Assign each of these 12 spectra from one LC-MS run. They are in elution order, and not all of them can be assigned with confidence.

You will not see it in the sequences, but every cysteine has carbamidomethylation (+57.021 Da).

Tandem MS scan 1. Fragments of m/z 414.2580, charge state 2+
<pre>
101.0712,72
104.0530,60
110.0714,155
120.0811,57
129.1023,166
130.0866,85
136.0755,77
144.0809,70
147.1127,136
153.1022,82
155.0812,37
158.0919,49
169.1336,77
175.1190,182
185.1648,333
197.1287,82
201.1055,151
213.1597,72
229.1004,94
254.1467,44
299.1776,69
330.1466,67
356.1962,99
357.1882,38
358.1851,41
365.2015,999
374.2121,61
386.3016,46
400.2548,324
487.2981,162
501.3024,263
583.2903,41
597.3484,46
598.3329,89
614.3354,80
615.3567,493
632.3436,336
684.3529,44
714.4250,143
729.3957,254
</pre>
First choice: IVQLQAR
Estimated confidence: 99%
Species: Mus musculus
Explained peaks: {"615.3567": "y_5", "185.1648": "a_2", "175.1190": "y_1", "487.2981": "y_4", "714.4250": "y_6", "598.3329": "y_5-NH3", "101.0712": "imm Q", "213.1597": "b_2", "374.2121": "y_3", "158.0919": "y_1-NH3", "357.1882": "y_3-NH3"}

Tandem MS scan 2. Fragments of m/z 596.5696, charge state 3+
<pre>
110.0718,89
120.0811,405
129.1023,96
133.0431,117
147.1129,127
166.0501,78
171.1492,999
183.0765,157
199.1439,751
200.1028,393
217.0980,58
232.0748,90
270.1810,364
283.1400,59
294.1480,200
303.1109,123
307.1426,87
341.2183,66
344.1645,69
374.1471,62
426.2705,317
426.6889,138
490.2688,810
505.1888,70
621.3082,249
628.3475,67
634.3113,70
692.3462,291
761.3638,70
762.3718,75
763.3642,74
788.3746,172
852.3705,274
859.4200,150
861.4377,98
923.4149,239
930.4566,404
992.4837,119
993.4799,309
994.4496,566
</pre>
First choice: FNWNHCGTM(+15.99)TSECK
Estimated confidence: 60%
Explained peaks: {"120.0811": "imm F", "147.1129": "y_1", "133.0431": "imm C(cam)", "129.1023": "y_1-H2O", "110.0718": "imm H", "307.1426": "y_2"}
Likely co-fragmented peptide: VVAACAMPVM(+15.99)K (2+), giving b_2 199.1439, b_3 270.1810, y_2 294.1480, b_4 341.2183, y_4 490.2688, y_5 621.3082, y_6 692.3462, y_8 923.4149, y_9 994.4496

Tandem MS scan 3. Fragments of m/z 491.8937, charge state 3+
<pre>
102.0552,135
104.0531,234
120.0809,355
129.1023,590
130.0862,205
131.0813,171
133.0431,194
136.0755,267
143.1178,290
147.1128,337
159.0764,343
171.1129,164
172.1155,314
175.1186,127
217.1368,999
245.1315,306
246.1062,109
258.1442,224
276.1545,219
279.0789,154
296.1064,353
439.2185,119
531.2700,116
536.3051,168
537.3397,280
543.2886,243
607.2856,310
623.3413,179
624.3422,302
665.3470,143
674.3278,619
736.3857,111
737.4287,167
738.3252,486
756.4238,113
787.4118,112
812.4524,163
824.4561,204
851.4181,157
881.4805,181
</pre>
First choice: CYGKNDAEFLEK
Estimated confidence: 99%
Species: Mus musculus
Explained peaks: {"129.1023": "y_1-H2O", "120.0809": "imm F", "296.1064": "a_2", "147.1128": "y_1", "136.0755": "imm Y", "258.1442": "y_2-H2O", "276.1545": "y_2", "130.0862": "y_1-NH3", "133.0431": "a_1", "536.3051": "y_4", "851.4181": "y_7", "665.3470": "y_5", "102.0552": "imm E", "736.3857": "y_6", "246.1062": "b_4-H2O++"}

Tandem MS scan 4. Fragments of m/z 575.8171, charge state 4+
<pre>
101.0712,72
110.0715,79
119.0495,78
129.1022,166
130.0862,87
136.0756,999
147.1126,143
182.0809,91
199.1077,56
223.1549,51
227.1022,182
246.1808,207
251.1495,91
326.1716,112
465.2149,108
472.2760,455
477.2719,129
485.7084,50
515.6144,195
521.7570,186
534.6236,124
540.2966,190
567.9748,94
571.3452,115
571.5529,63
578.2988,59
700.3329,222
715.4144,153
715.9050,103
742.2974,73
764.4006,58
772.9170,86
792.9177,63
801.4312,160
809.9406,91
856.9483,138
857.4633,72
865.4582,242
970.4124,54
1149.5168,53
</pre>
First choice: (-17.03)-QRRPLRPQVVTDDGQVPEVK
Estimated confidence: 90%
Species: Mus musculus
Explained peaks: {"472.2760": "y_4", "865.4582": "b_15++", "246.1808": "y_2", "515.6144": "b_13+++", "227.1022": "PE internal", "129.1022": "y_1-H2O", "801.4312": "b_14++", "147.1126": "y_1", "856.9483": "b_15-NH3++", "477.2719": "b_12+++", "534.6236": "b_14+++", "571.3452": "y_5", "326.1716": "VPE internal", "130.0862": "y_1-NH3", "772.9170": "b_13++", "101.0712": "imm Q", "792.9177": "b_14-NH3++", "764.4006": "b_13-NH3++", "199.1077": "PE-CO internal"}

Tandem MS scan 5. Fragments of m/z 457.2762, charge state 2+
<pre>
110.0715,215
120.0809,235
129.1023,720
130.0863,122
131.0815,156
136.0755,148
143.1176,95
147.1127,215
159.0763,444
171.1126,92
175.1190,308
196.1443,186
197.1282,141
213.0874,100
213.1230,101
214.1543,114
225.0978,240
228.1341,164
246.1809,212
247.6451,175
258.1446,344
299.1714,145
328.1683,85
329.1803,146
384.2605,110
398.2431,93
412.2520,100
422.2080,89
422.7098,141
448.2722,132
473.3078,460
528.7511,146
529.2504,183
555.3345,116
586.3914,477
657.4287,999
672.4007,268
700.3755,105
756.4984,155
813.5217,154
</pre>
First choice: QLTLPVSR
Estimated confidence: 60%
Lower-ranked matches: AAVRGRGAR (confidence 10%)
Explained peaks under the best match: {"175.1190": "y_1", "672.4007": "y_6", "448.2722": "precursor-H2O++", "214.1543": "a_2"}
Likely co-fragmented peptide: TGVAIGGIVK (2+), giving y_1 147.1127, b_2 159.0763, y_2 246.1809, b_3 258.1446, b_4 329.1803, y_5 473.3078, y_6 586.3914, y_7 657.4287, y_8 756.4984, y_9 813.5217

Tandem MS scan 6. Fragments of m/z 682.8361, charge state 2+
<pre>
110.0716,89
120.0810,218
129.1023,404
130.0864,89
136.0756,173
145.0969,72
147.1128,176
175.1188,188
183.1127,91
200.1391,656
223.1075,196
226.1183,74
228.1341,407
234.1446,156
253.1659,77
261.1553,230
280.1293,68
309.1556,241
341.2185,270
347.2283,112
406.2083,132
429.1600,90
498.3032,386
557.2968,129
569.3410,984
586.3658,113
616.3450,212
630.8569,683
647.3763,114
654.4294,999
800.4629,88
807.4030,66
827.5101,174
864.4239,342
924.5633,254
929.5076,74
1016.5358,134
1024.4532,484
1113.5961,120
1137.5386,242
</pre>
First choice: NLLCGCGSGVISK
Estimated confidence: 99%
Species: Mus musculus
Explained peaks: {"200.1391": "a_2", "1024.4532": "y_10", "228.1341": "b_2", "129.1023": "y_1-H2O", "864.4239": "y_9", "341.2185": "b_3", "1137.5386": "y_11", "147.1128": "y_1", "234.1446": "y_2", "647.3763": "y_7", "347.2283": "y_3", "130.0864": "y_1-NH3", "807.4030": "y_8"}

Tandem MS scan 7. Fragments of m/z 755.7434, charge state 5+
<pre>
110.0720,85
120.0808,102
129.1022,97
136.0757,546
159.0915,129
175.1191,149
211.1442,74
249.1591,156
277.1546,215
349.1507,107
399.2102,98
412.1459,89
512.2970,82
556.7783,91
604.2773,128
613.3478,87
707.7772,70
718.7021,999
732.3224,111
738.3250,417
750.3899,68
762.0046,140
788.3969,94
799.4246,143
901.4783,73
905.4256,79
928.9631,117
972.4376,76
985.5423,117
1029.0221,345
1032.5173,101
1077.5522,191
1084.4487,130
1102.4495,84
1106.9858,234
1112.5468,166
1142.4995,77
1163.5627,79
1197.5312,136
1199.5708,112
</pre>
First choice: EGNELYHCVIYLAPGDYHCFHSPTDWTISHR
Estimated confidence: 90%
Species: Mus musculus
Explained peaks: {"136.0757": "imm Y", "738.3250": "y_18+++", "1106.9858": "y_18++", "277.1546": "LY internal", "1112.5468": "y_9", "249.1591": "LY-CO internal", "175.1191": "y_1", "799.4246": "y_6", "762.0046": "y_19+++", "1197.5312": "b_10-H2O", "1084.4487": "b_9-H2O", "159.0915": "imm W", "1199.5708": "y_10", "120.0808": "imm F", "399.2102": "y_3", "556.7783": "y_9++", "412.1459": "b_4-H2O", "613.3478": "y_5", "110.0720": "imm H", "1102.4495": "b_9", "512.2970": "y_4", "1142.4995": "y_19++", "972.4376": "y_15++"}
Likely co-fragmented peptide: NAYMMIALPNMDK (2+), giving b_3 349.1507, y_5 604.2773, y_7 788.3969, y_8 901.4783, y_9 1032.5173, y_10 1163.5627

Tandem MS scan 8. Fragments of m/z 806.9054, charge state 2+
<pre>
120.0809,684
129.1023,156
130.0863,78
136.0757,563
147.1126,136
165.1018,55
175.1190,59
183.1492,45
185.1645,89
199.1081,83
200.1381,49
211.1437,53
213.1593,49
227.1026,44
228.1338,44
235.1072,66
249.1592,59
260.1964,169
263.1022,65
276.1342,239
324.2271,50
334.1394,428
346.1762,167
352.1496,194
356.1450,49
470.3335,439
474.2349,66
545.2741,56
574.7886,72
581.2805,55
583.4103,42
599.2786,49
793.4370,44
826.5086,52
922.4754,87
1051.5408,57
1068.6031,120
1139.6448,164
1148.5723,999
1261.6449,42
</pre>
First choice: TSYIPEEVLWGYR
Estimated confidence: 99%
Species: Mus musculus
Explained peaks: {"1148.5723": "y_9", "136.0757": "imm Y", "334.1394": "b_3-H2O", "352.1496": "b_3", "185.1645": "VL-CO internal", "922.4754": "y_7", "199.1081": "PE-CO internal", "574.7886": "y_9++", "175.1190": "y_1", "581.2805": "y_4", "211.1437": "IP internal", "213.1593": "VL internal", "356.1450": "PEE internal", "183.1492": "IP-CO internal", "793.4370": "y_6", "227.1026": "PE internal", "1261.6449": "y_10"}

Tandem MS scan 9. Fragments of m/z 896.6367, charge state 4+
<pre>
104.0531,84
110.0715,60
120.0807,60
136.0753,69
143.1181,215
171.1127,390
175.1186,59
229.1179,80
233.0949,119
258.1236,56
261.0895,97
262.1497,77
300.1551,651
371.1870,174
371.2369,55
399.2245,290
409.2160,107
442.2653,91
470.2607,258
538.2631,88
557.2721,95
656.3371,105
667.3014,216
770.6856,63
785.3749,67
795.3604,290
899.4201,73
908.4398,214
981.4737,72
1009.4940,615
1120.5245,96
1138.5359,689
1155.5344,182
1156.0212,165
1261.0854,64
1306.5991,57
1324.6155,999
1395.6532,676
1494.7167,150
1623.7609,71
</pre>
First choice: EMMCFSDYPIPDHYPNYMHNSQVLEYFR
Estimated confidence: 60%
Explained peaks: {"233.0949": "a_2", "261.0895": "b_2", "104.0531": "imm M", "899.4201": "y_14++", "136.0753": "imm Y", "770.6856": "y_18+++", "120.0807": "imm F", "110.0715": "imm H", "175.1186": "y_1"}
Likely co-fragmented peptide: AVEVAWETLQEEFSR (2+), giving b_2 171.1127, y_2 262.1497, b_3 300.1551, b_4 399.2245, y_3 409.2160, b_5 470.2607, y_4 538.2631, b_6 656.3371, y_5 667.3014, y_6 795.3604, y_7 908.4398, y_8 1009.4940, y_9 1138.5359, y_10 1324.6155, y_11 1395.6532, y_12 1494.7167, y_13 1623.7609

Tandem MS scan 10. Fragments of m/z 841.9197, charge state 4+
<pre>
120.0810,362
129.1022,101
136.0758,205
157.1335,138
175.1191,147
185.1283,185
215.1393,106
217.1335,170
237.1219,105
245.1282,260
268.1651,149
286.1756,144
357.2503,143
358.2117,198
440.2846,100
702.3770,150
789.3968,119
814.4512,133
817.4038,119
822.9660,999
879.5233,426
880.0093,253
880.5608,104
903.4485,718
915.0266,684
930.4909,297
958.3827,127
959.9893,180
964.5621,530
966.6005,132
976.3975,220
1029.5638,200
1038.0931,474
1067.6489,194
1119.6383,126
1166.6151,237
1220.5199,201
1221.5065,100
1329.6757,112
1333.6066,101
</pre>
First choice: FHVDSSSESPFLILPMTFYHVLDETSPLR
Estimated confidence: 90%
Species: Mus musculus
Explained peaks: {"903.4485": "y_15++", "120.0810": "imm F", "930.4909": "y_8", "1166.6151": "y_10", "976.3975": "b_9", "136.0758": "imm Y", "1220.5199": "b_11", "1029.5638": "y_9", "358.2117": "PFL internal", "959.9893": "y_16++", "702.3770": "y_6", "175.1191": "y_1", "958.3827": "b_9-H2O", "789.3968": "y_13++", "817.4038": "y_7", "1329.6757": "y_11", "1333.6066": "b_12"}

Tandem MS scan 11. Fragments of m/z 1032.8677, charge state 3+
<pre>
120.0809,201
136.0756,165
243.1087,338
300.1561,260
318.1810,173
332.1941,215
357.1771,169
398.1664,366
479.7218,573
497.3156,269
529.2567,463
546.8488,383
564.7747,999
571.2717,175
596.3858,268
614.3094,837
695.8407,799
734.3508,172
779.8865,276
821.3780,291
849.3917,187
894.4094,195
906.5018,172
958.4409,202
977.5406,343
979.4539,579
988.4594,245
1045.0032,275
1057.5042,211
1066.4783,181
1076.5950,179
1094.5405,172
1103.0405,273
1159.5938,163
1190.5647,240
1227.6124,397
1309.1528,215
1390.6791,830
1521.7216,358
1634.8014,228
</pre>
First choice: GLFIDCNLLSSQVACLTQVAANYLIGQK
Estimated confidence: 60%
Explained peaks: {"977.5406": "y_9", "332.1941": "y_3", "120.0809": "imm F", "1076.5950": "y_10", "318.1810": "b_3", "906.5018": "y_8", "136.0756": "imm Y"}

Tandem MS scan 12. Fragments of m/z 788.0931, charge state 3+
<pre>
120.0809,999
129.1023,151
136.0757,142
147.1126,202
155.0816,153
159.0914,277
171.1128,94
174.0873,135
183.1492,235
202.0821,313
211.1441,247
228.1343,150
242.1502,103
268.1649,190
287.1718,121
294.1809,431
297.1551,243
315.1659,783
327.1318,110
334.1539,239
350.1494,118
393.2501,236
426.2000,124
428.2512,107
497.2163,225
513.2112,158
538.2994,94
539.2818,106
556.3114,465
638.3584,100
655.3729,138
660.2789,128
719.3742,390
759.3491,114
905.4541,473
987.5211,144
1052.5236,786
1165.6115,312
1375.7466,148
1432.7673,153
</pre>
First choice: NSLLGAVAGFGPLIFWYYVFK
Estimated confidence: 99%
Species: Mus musculus
Explained peaks: {"120.0809": "imm F", "1052.5236": "y_7", "315.1659": "b_3", "905.4541": "y_6", "556.3114": "b_6", "294.1809": "y_2", "719.3742": "y_5", "202.0821": "b_2", "1165.6115": "y_8", "159.0914": "imm W", "211.1441": "PL internal", "297.1551": "b_3-H2O", "334.1539": "FW internal", "393.2501": "y_3", "183.1492": "PL-CO internal", "497.2163": "FWY internal", "147.1126": "y_1", "268.1649": "GPL internal", "513.2112": "WYY internal", "1432.7673": "y_11", "155.0816": "GP internal", "129.1023": "y_1-H2O", "228.1343": "GAV internal", "1375.7466": "y_10", "987.5211": "b_11", "136.0757": "imm Y", "655.3729": "b_7", "174.0873": "a_2", "660.2789": "FWYY internal", "426.2000": "YYV internal", "287.1718": "a_3", "350.1494": "WY internal", "327.1318": "YY internal", "428.2512": "b_4", "539.2818": "b_6-NH3", "242.1502": "LGA internal", "638.3584": "b_7-NH3", "171.1128": "LG internal", "538.2994": "b_6-H2O"}

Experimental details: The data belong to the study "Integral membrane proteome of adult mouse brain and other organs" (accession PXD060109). The sample material stems from Mus musculus. Conditions of this sample: genotype: wild type; material: kidney; extract: integral membrane fraction (carbonate-extracted); time: adult. Protein digestion was performed with trypsin.